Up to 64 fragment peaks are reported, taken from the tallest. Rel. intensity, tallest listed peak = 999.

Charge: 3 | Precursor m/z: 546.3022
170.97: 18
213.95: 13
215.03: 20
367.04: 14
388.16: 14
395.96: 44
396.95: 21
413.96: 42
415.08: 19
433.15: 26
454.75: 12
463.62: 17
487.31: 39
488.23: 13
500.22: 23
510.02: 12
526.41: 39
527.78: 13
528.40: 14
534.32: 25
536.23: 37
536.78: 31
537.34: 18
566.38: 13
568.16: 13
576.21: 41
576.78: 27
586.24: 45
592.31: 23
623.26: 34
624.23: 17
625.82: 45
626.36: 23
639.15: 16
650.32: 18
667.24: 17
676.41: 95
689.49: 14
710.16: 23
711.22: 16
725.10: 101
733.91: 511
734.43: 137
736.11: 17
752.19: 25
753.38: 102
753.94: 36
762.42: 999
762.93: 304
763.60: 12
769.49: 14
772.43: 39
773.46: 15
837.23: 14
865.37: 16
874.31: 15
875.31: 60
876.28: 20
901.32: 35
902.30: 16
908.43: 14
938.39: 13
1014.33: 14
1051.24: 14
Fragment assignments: 433.15: b8^2, 487.31: y4, 488.23: y4 M+1, 526.41: b10^2, 576.78: y10^2, 586.24: y5, 623.26: b6, 624.23: b6 M+1, 626.36: y11^2, 676.41: y12^2, 725.10: y13-H2O^2, 733.91: y13^2, 753.38: y14-H2O^2, 762.42: y14^2, 772.43: y7, 773.46: y7 M+1, 901.32: y8, 902.30: y8 M+1
Best candidate: IGDTVHIEGEVVQIK, 0.99
Modified residues: none | Molecular formula: C72H121N19O24 | Calculated monoisotopic mass: 1635.8832 Da | Precursor mass error: +1.0 ppm | Intensity explained: 61% | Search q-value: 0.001 | Protein's organism: Halobacterium salinarum | Precursor neutral mass: 1635.885 Da | Stretches of unproven order: G9-E10, V12-K15

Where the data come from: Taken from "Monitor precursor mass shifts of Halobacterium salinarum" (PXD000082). Species listed for the study: Halobacterium salinarum and Homo sapiens. The study monitors systematic precursor mass shifts in high-resolution LC-MS/MS proteomics data, using tryptic digests of Halobacterium salinarum NRC-1 lysates, including a gas vesicle-depleted lysate, and human lung adenocarcinoma cell line lysates. This run is a gas vesicle-depleted lysate of H. salinarum NRC-1. The sample: strain: NRC-1; material: gas vesicle-depleted cell lysate; medium: complex Halobacterium medium with trace metals (CM+). For digestion, trypsin was used. The instrument was LTQ Orbitrap, and the fragmentation method was CID. Expect fragment mass errors of up to 0.5 m/z.